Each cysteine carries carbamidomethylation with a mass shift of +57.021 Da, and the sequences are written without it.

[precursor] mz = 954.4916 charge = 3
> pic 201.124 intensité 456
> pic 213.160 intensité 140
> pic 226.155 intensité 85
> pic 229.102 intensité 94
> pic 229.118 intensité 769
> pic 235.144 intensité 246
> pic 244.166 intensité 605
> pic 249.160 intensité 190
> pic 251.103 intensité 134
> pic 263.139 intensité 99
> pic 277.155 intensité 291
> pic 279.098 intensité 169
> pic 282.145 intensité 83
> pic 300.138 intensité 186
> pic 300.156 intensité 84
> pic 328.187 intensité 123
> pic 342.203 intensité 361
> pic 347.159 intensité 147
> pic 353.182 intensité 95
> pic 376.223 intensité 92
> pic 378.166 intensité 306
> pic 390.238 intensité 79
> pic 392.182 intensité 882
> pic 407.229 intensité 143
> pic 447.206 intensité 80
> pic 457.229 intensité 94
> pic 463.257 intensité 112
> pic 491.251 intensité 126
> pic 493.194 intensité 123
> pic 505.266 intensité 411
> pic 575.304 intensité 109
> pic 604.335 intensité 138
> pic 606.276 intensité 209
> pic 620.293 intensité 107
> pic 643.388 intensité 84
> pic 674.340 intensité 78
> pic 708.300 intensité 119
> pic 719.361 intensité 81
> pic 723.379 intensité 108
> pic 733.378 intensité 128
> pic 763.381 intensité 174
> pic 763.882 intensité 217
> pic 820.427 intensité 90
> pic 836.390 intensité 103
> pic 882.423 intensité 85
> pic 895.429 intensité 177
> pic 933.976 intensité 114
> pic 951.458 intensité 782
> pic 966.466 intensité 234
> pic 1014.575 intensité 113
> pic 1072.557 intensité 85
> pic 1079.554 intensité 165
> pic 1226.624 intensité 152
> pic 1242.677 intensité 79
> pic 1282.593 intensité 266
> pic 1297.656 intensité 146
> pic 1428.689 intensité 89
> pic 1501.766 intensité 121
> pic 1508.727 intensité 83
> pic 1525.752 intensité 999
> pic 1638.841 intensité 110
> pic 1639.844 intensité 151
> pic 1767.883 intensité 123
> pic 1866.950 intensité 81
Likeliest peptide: LDYVDLYIVELPMAFKPGNEFYPK (99%)
Precursor mass error: +4.6 ppm; Share of listed intensity explained: 82%; Backbone bonds with an ion: 17 of 23; Precursor neutral mass: 2860.453 Da; Order not shown by the fragments: L1-D2, P17-F21, P23-K24
Assignments:
> pic 201.124 intensité 456 a2
> pic 213.160 intensité 140 int(IV)
> pic 226.155 intensité 85 y2-H2O
> pic 229.102 intensité 94 int(PM)
> pic 229.118 intensité 769 b2
> pic 235.144 intensité 246 int(YV-CO)
> pic 244.166 intensité 605 y2
> pic 249.160 intensité 190 int(LY-CO)
> pic 251.103 intensité 134 int(DY-CO)
> pic 263.139 intensité 99 int(YV)
> pic 277.155 intensité 291 int(LY)
> pic 279.098 intensité 169 int(DY)
> pic 282.145 intensité 83 ?
> pic 300.138 intensité 186 int(PMA)
> pic 300.156 intensité 84 ?
> pic 328.187 intensité 123 int(VDL)
> pic 342.203 intensité 361 int(IVE)
> pic 347.159 intensité 147 ?
> pic 353.182 intensité 95 ?
> pic 376.223 intensité 92 int(YIV)
> pic 378.166 intensité 306 int(DYV)
> pic 390.238 intensité 79 int(LYI)
> pic 392.182 intensité 882 b3
> pic 407.229 intensité 143 y3
> pic 447.206 intensité 80 int(PMAF)
> pic 457.229 intensité 94 ?
> pic 463.257 intensité 112 a4
> pic 491.251 intensité 126 b4
> pic 493.194 intensité 123 int(DYVD)
> pic 505.266 intensité 411 int(DLYI)
> pic 575.304 intensité 109 int(PMAFK)
> pic 604.335 intensité 138 ?
> pic 606.276 intensité 209 b5
> pic 620.293 intensité 107 ?
> pic 643.388 intensité 84 ?
> pic 674.340 intensité 78 ?
> pic 708.300 intensité 119 int(PGNEFY)
> pic 719.361 intensité 81 b6
> pic 723.379 intensité 108 ?
> pic 733.378 intensité 128 ?
> pic 763.381 intensité 174 y13 2+
> pic 763.882 intensité 217 y13 2+ M+1
> pic 820.427 intensité 90 ?
> pic 836.390 intensité 103 y7-H2O
> pic 882.423 intensité 85 b7
> pic 895.429 intensité 177 ?
> pic 933.976 intensité 114 y16 2+
> pic 951.458 intensité 782 y8
> pic 966.466 intensité 234 ?
> pic 1014.575 intensité 113 ?
> pic 1072.557 intensité 85 ?
> pic 1079.554 intensité 165 y9
> pic 1226.624 intensité 152 y10
> pic 1242.677 intensité 79 ?
> pic 1282.593 intensité 266 ?
> pic 1297.656 intensité 146 y11
> pic 1428.689 intensité 89 y12
> pic 1501.766 intensité 121 ?
> pic 1508.727 intensité 83 y13-NH3
> pic 1525.752 intensité 999 y13
> pic 1638.841 intensité 110 y14
> pic 1639.844 intensité 151 y14 M+1
> pic 1767.883 intensité 123 y15
> pic 1866.950 intensité 81 y16

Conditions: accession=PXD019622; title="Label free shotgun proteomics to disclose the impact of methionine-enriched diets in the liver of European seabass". The sample was sourced from Dicentrarchus labrax. Experimental condition: material: liver; time: 85 days of feeding. The digest was prepared with trypsin. The instrument used was Q Exactive.